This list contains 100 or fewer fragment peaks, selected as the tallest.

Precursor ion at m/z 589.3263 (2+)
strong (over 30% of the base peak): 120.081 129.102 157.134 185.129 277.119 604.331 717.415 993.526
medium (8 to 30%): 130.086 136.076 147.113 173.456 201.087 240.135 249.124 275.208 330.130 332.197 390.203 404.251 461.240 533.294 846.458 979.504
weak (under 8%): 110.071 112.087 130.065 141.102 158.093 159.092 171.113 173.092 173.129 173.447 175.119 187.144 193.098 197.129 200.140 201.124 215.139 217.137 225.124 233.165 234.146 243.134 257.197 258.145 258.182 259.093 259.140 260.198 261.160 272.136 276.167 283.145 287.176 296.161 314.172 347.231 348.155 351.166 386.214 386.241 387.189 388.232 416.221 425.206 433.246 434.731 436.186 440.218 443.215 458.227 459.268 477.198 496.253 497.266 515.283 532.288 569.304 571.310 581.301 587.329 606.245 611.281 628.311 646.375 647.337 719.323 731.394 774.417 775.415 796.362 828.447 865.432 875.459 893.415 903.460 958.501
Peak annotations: 147.11 = y1, 275.21 = y2, 404.25 = y3, 533.29 = y4, 604.33 = y5, 717.42 = y6, 846.46 = y7, 993.53 = y8, 497.27 = y8²⁺, 185.13 = b2, 332.20 = b3, 461.24 = b4, 129.10 = y1-H2O, 130.09 = y1-NH3, 257.20 = y2-H2O, 258.18 = y2-NH3, 386.24 = y3-H2O, 515.28 = y4-H2O, 828.45 = y7-H2O, 157.13 = a2, 433.25 = a4, 173.09 = int(AE-CO), 201.09 = int(AE), 215.14 = int(EI-CO), 225.12 = int(EI-H2O), 233.17 = int(IF-CO), 240.14 = int(EK-H2O), 243.13 = int(EI), 249.12 = int(FE-CO), 258.15 = int(EK), 259.09 = int(EE), 261.16 = int(IF), 277.12 = int(FE), 296.16 = int(EIA-H2O), 314.17 = int(EIA), 330.13 = int(AEE), 387.19 = int(EEK), 390.20 = int(IFE), 443.22 = int(EIAE), 458.23 = int(AEEK), 120.08 = F immonium
Candidate sequences: {"AIFEIAEEKK": "very high"}
Modified residues: none
Calculated mass: 1176.6390 Da
Precursor error: -0.8 ppm
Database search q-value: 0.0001
Protein: ATP synthase subunit delta (atpH, Q8RGD9)
Position in protein: 13-22
Organism: Fusobacterium nucleatum
Observed mass: 1176.638 Da
Looks chimeric with: RFIDELETR, 2+, precursor 589.81. Ions: 175.12 = y1, 276.17 = y2, 532.29 = b4, 647.34 = y5, 774.42 = b6, 903.46 = b7

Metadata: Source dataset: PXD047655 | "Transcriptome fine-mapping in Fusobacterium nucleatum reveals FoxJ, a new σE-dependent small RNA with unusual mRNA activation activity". Organism of origin: Fusobacterium nucleatum subsp. nucleatum ATCC 23726. Experimental condition: strain: ATCC 23726; material: cells; genome: NZ_CP028109.1. Protease: trypsin. Data were collected with HCD fragmentation on Orbitrap Fusion.